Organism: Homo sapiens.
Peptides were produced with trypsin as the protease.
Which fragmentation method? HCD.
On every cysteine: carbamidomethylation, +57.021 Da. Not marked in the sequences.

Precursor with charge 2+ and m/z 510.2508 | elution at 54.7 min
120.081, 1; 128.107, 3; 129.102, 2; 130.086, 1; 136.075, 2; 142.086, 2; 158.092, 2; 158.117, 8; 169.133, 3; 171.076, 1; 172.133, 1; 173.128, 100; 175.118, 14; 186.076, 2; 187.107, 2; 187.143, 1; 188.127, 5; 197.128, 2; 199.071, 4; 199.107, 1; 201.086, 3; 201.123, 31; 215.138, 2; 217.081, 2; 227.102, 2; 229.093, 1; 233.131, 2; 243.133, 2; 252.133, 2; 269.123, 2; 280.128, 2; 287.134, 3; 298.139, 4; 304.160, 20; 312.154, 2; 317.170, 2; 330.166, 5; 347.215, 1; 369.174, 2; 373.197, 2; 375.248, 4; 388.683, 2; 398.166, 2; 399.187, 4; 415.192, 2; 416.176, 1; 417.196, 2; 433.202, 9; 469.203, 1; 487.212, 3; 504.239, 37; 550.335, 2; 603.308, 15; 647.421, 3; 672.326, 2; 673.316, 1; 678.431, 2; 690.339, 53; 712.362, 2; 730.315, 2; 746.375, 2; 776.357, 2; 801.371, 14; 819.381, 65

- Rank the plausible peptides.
  SLQ[+0.9840]SVAEER
Assignment confidence: confident, 99%
Also possible: none

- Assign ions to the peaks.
  y1-NH3 158.09
a2 173.13
y1 175.12
internal-SV 187.11
internal-Q[+0.9840]S-H2O 199.07
internal-AE 201.09
b2 201.12
internal-LQ[+0.9840]-CO 215.14
internal-Q[+0.9840]S 217.08
internal-LQ[+0.9840] 243.13
y2-NH3 287.13
y2 304.16
b3-H2O 312.15
b3 330.17
b4-H2O 399.19
y3-H2O 415.19
y3-NH3 416.18
b4 417.20
y3 433.20
y4-NH3 487.21
y4 504.24
y5 603.31
y6-H2O 672.33
y6-NH3 673.32
y6 690.34
y7-H2O 801.37
y7 819.38

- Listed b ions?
  b2, b3 and b4.